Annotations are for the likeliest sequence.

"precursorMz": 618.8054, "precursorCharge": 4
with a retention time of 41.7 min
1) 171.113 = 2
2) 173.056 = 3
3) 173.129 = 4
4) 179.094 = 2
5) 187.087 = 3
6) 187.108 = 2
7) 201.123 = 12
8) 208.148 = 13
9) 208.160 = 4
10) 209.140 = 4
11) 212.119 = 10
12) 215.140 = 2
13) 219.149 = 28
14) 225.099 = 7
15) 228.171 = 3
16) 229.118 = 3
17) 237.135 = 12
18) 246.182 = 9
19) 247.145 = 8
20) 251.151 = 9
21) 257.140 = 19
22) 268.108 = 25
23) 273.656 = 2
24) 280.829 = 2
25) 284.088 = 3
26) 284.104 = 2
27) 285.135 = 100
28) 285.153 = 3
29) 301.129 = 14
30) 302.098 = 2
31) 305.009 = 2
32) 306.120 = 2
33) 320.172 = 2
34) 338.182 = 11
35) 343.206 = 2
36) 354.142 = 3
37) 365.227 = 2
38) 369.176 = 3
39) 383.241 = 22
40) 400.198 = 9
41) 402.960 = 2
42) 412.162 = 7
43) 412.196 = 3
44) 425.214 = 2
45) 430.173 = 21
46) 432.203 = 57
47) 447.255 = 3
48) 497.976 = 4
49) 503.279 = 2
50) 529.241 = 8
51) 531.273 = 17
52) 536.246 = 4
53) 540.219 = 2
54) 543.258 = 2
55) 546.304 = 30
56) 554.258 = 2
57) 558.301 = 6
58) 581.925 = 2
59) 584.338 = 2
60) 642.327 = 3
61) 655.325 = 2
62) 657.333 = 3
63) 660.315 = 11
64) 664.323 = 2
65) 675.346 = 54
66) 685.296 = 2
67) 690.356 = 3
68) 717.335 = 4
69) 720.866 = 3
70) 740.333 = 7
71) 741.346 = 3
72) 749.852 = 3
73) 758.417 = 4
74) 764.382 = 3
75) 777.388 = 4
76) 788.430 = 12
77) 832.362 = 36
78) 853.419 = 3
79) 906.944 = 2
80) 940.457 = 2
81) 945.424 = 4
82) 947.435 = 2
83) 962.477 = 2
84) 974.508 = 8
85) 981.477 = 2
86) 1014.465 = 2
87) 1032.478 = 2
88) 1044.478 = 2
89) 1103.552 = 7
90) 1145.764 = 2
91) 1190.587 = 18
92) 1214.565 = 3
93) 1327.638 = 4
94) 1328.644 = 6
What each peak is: [(246.182, "y2"), (383.241, "y3"), (546.304, "y4"), (273.656, "y4^2"), (675.346, "y5"), (788.430, "y6"), (974.508, "y7"), (1103.552, "y8"), (1190.587, "y9"), (1327.638, "y10"), (664.323, "y10^2"), (720.866, "y11^2"), (764.382, "y12^2"), (906.944, "y15^2"), (285.135, "b2"), (432.203, "b3"), (531.273, "b4"), (660.315, "b5"), (717.335, "b6"), (832.362, "b7"), (1032.478, "b9"), (749.852, "b13^2"), (228.171, "y2-H2O"), (365.227, "y3-H2O"), (657.333, "y5-H2O"), (655.325, "y10-H2O^2"), (1014.465, "b9-H2O"), (257.140, "a2"), (503.279, "a4"), (173.056, "int(GD)"), (173.129, "int(IS-CO)"), (201.123, "int(IS)"), (209.140, "int(HV-CO)"), (219.149, "int(FV-CO)"), (225.099, "int(HS)"), (229.118, "int(VE)"), (237.135, "int(HV)"), (247.145, "int(FV)"), (251.151, "int(IH)"), (284.088, "int(EGD-H2O)"), (301.129, "int(YH)"), (302.098, "int(EGD)"), (320.172, "int(SIH-H2O)"), (338.182, "int(SIH)"), (354.142, "int(HSE)"), (400.198, "int(YHV)"), (412.162, "int(EYH-H2O)"), (425.214, "int(SIHS)"), (430.173, "int(EYH)"), (529.241, "int(EYHV)"), (540.219, "int(HSEW)"), (543.258, "int(IEYH)"), (1328.644, "y10 isotope")]
Candidate: FHFVEGDISIHSEWIEYHVK
Confidence in the match: 99%
Mods: none
Chemical formula: C117H162N28O32
Theoretical neutral mass: 2471.1910 Da
Precursor error: +0.6 ppm
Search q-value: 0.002
Precursor neutral mass: 2471.192 Da
Specificity: one end was not made by the enzyme
Residues whose order the peaks leave open: F1-H2, V19-K20

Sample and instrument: Proteolysis: trypsin. Note that the data were acquired on Q Exactive HF with HCD fragmentation.